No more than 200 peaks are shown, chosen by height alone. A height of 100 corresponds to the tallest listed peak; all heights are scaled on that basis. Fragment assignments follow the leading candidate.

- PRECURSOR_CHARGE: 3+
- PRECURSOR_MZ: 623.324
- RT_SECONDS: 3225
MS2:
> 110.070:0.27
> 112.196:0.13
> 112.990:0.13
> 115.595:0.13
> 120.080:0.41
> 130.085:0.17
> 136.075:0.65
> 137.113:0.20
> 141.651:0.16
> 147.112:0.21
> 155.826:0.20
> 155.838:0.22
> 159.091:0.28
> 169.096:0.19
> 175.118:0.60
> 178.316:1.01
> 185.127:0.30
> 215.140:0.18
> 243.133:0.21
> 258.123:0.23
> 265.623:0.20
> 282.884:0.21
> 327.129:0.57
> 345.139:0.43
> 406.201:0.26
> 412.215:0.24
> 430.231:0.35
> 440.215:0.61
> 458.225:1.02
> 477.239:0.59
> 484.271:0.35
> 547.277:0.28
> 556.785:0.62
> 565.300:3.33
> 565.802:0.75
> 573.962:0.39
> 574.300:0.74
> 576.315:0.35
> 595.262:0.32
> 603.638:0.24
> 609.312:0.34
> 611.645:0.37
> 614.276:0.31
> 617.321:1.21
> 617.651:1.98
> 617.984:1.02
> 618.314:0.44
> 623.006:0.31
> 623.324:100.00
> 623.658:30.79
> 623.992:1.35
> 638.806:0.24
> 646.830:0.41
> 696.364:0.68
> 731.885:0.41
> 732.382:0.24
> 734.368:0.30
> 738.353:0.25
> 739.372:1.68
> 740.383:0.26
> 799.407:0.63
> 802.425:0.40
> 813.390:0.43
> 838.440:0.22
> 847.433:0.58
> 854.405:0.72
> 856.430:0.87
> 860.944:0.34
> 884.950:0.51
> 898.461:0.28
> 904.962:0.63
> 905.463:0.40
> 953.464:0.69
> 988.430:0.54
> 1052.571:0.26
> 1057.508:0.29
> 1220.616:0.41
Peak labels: 175.118 [y_1 +R]; 406.201 [y_4 +SGS]; 477.239 [y_5 +A]; 576.315 [y_6 +V]; 739.372 [y_7 +Y]; 854.405 [y_8 +D]; 953.464 [y_9 +V]; 1220.616 [y_12 +PAV]; 856.430 [y_16(2+)]; 565.300 [b_10(2+)]; 646.830 [b_11(2+) +Y]; 696.364 [b_12(2+) +V]; 731.885 [b_13(2+) +A]; 847.433 [b_16(2+) +SGS]; 799.407 [b_7-17]; 898.461 [b_8-17]; 556.785 [b_10-17(2+)]; 617.321 [precursor-18(3+)]; 617.651 [precursor-17(3+)]; 623.324 [precursor(3+)]; 169.096 [int(PA)]; 120.080 [immonium F]; 136.075 [immonium Y]; 565.802 [b_10(2+) 13C]; 617.984 [precursor-17(3+) 13C]; 618.314 [precursor-17(3+) 13C2]; 623.658 [precursor(3+) 13C]; 623.992 [precursor(3+) 13C2]; 732.382 [b_13(2+) 13C]
What it could be:
#1 RMGRFPAVVDYVASGSR [secure, 99%]
Calculated mass: 1866.9523 Da
Share of listed intensity explained: 90%
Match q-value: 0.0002
Order taken from the database: M2-F5, P6-V8, S14-S16

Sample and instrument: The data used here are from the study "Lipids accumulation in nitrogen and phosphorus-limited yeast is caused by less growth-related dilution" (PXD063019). Species in the dataset: Yarrowia lipolytica and Rhodotorula toruloides. Proteins were cut into peptides with trypsin. Fragmentation was done with HCD.